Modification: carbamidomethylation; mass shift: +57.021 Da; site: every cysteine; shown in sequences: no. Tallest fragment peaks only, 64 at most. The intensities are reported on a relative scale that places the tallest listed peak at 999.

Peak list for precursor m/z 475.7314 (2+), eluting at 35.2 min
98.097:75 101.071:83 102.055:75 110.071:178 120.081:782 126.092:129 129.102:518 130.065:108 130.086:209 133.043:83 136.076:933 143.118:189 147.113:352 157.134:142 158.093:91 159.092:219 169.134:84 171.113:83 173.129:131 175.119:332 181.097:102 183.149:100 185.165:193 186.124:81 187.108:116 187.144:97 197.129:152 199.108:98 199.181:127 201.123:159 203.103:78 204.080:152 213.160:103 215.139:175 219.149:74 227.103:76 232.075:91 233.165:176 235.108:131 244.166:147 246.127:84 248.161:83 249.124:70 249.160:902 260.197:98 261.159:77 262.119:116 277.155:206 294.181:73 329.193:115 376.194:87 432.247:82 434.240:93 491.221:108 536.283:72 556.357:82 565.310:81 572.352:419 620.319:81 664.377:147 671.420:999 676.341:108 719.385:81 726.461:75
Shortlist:
- CAVWWTK	75%
- anything else	25%
Precursor neutral mass: 949.448 Da
Labelled peaks: 129.10 is y1-18 | 130.09 is y1-17 | 133.04 is a1 | 147.11 is y1 | 159.09 is W immonium | 204.08 is a2 | 232.08 is b2 | 248.16 is y2 | 434.24 is y3 | 620.32 is y4 | 719.39 is y5

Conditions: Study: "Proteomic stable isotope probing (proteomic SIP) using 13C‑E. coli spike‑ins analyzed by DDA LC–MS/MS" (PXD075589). Sample conditions: organism: mouse gut microbiome with Escherichia coli spike-in; material: feces peptides spiked with E. coli peptides; treatment: 13C-labeled E. coli peptide spike-in; dose: 2 atom% 13C. Protein cleavage by trypsin. Acquisition: HCD on Orbitrap Fusion.